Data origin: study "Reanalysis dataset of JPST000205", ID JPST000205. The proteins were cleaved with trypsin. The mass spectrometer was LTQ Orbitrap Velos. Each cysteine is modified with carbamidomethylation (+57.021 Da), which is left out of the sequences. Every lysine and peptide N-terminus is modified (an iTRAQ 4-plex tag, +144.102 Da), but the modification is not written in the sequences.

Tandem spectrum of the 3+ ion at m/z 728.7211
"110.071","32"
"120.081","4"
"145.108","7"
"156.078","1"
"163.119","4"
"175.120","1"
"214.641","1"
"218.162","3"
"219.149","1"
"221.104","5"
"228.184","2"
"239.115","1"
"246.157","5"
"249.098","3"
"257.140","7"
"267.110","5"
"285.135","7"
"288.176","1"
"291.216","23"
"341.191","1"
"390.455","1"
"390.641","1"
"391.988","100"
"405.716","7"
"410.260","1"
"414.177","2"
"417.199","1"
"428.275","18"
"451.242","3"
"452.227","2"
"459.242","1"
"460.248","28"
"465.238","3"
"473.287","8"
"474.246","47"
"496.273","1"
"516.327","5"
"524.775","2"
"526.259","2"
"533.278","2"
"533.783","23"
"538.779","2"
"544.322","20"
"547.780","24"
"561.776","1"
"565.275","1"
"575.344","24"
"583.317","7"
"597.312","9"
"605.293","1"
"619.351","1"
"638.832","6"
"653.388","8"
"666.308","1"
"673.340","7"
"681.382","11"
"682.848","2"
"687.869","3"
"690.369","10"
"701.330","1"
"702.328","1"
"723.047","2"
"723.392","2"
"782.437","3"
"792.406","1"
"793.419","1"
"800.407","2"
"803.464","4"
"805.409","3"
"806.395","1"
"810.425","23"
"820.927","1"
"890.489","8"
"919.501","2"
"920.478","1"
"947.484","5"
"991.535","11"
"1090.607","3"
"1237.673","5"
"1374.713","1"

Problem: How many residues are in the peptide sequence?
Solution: Residue count: 16.

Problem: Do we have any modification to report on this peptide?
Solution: No reportable modification.

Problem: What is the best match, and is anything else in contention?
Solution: TLNAHEHFVTSLDFHK [very high]

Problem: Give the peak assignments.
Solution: 110.071 (H immonium), 120.081 (F immonium), 145.108 (tag ion), 214.641 (y2++), 218.162 (a1), 239.115 (int(HE-CO)), 246.157 (b1), 249.098 (int(HE-H2O)), 257.140 (int(HF-CO)), 267.110 (int(HE)), 285.135 (int(HF)), 288.176 (y3++), 291.216 (y1), 341.191 (b5++), 405.716 (b6++), 414.177 (int(EHF)), 417.199 (int(TSLD)), 428.275 (y2), 465.238 (b7-H2O++), 473.287 (b3), 474.246 (b7++), 496.273 (y7++), 516.327 (a4), 538.779 (b8-H2O++), 544.322 (b4), 547.780 (b8++), 575.344 (y3), 597.312 (b9++), 638.832 (b10-H2O++), 653.388 (a5), 673.340 (y4-NH3), 681.382 (b5), 682.848 (b11-NH3++), 687.869 (y10++), 690.369 (y4), 723.047 (precursor-NH3+++), 792.406 (b6-H2O), 803.464 (y5), 805.409 (b13++), 810.425 (b6), 820.927 (y12++), 890.489 (y6), 947.484 (b7), 991.535 (y7), 1090.607 (y8), 1237.673 (y9)

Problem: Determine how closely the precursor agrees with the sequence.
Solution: Against the calculated m/z of 728.7195, the error is +2.2 ppm.